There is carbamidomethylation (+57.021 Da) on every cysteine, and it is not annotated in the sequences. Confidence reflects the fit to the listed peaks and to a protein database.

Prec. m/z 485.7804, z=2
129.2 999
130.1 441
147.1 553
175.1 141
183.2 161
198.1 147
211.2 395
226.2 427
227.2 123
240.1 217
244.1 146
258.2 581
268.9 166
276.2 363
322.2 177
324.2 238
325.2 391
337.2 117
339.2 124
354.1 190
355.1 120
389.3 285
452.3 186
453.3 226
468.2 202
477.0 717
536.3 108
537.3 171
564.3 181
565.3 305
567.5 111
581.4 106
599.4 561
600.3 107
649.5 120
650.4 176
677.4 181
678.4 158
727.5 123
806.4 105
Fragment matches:
mz,ion
147.1,y_1 +K
276.2,y_2 +E
389.3,y_3 +I
599.4,y_5 +PL
727.5,y_6 +K
244.1,b_2 +QD
129.2,y_1-H2O
581.4,y_5-H2O
226.2,b_2-H2O
354.1,b_3-H2O
452.3,b_4-NH3
564.3,b_5-H2O
677.4,b_6-H2O
806.4,b_7-H2O
477.0,parent-H2O^2
600.3,y_5+i
Candidate: QDKPLIEK (confidence 0.99)
Precursor mass error: -3.3 ppm; Explained intensity: 51%; Cleavages seen: 5 of 7; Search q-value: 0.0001; Source protein: Broad substrate specificity ATP-binding cassette transporter ABCG2 (ABCG2, Q9UNQ0); Residues: 324-331; Taxon: Homo sapiens; Observed mass: 969.546 Da; Residues whose order the peaks leave open: Q1-D2, P4-L5

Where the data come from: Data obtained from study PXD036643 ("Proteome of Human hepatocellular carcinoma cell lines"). The sample was prepared from Homo sapiens. Recorded for this sample: run type: fraction series; strain: HCCLM3; material: cultured cells; health: hepatocellular carcinoma; medium: DMEM with 10% fetal bovine serum; extract: whole-cell lysate tryptic peptides, high-pH reversed-phase fractionated; fraction: 1. Proteins were proteolysed with trypsin. Tandem mass spectra were obtained on Q Exactive HF by means of HCD fragmentation. Fragment masses are of low resolution, good to about 0.5 m/z.